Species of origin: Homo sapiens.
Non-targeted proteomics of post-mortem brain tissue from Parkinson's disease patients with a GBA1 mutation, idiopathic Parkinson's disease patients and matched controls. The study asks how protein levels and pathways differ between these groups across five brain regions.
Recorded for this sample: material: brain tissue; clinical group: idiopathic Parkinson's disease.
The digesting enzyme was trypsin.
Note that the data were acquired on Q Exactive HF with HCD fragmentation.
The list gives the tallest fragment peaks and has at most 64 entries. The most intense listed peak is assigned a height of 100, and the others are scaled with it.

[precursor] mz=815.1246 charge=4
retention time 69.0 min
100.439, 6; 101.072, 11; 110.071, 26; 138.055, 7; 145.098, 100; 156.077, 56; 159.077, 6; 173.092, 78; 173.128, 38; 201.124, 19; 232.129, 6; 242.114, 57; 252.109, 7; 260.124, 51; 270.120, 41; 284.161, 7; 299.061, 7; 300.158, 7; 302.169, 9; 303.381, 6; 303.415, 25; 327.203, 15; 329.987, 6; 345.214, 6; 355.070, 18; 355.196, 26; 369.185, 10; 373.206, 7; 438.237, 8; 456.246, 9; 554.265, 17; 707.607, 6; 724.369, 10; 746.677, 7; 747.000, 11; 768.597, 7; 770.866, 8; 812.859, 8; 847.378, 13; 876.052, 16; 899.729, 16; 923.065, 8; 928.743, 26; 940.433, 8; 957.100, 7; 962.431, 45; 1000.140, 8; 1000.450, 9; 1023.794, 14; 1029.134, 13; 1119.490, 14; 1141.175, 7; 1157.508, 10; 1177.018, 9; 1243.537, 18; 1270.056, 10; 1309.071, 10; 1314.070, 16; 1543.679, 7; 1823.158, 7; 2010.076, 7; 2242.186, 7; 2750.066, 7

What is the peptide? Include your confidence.
1. TASLTSASSVDGSRPQAC[Carbamidomethyl]THSESSEGLGQVNH 99%

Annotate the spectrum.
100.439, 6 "unknown"; 101.072, 11 "immonium Q"; 110.071, 26 "immonium H"; 138.055, 7 "unknown"; 145.098, 100 "a2"; 156.077, 56 "y1"; 159.077, 6 "internal AS"; 173.092, 78 "b2"; 173.128, 38 "internal SL-CO"; 201.124, 19 "internal SL"; 232.129, 6 "a3"; 242.114, 57 "b3-H2O"; 252.109, 7 "y2-H2O"; 260.124, 51 "b3"; 270.120, 41 "y2"; 284.161, 7 "internal SLT-H2O"; 299.061, 7 "unknown"; 300.158, 7 "unknown"; 302.169, 9 "internal SLT"; 303.381, 6 "unknown"; 303.415, 25 "unknown"; 327.203, 15 "unknown"; 329.987, 6 "unknown"; 345.214, 6 "a4"; 355.070, 18 "unknown"; 355.196, 26 "b4-H2O"; 369.185, 10 "y3"; 373.206, 7 "b4"; 438.237, 8 "unknown"; 456.246, 9 "b5-H2O"; 554.265, 17 "y5"; 707.607, 6 "unknown"; 724.369, 10 "y7"; 746.677, 7 "y21(3+)"; 747.000, 11 "unknown"; 768.597, 7 "unknown"; 770.866, 8 "unknown"; 812.859, 8 "unknown"; 847.378, 13 "unknown"; 876.052, 16 "y25(3+)"; 899.729, 16 "y26(3+)"; 923.065, 8 "unknown"; 928.743, 26 "y27(3+)"; 940.433, 8 "y9"; 957.100, 7 "unknown"; 962.431, 45 "y28(3+)"; 1000.140, 8 "y29(3+)"; 1000.450, 9 "unknown"; 1023.794, 14 "unknown"; 1029.134, 13 "y30(3+)"; 1119.490, 14 "y21(2+)"; 1141.175, 7 "unknown"; 1157.508, 10 "unknown"; 1177.018, 9 "y22(2+)"; 1243.537, 18 "y12"; 1270.056, 10 "y24(2+)"; 1309.071, 10 "unknown"; 1314.070, 16 "unknown"; 1543.679, 7 "unknown"; 1823.158, 7 "unknown"; 2010.076, 7 "unknown"; 2242.186, 7 "unknown"; 2750.066, 7 "unknown"